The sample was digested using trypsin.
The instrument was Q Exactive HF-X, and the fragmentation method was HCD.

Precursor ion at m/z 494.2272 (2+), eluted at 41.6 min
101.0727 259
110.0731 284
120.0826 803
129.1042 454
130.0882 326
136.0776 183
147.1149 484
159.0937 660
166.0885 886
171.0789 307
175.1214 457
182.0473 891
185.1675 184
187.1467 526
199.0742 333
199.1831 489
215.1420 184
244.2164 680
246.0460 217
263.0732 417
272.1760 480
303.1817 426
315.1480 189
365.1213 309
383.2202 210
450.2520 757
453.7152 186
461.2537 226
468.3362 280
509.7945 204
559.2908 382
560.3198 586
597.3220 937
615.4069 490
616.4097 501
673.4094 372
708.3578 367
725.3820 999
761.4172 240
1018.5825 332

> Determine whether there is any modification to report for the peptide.
Yes, specifically oxidation on M2.

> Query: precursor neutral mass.
M = (m/z − 1.00728) × 2 = 986.440 Da.

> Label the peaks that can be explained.
  101.0727 immonium Q
  120.0826 immonium F
  175.1214 y1
  199.0742 b2-CH4SO
  263.0732 b2
  303.1817 y3
  450.2520 y4
  597.3220 y5
  708.3578 y6-NH3
  725.3820 y6

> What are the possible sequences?
1. DM[+15.9949]QFFGAR (prob. 99%)

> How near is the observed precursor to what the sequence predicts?
The calculated m/z is 494.2213, so the error is +12.0 ppm.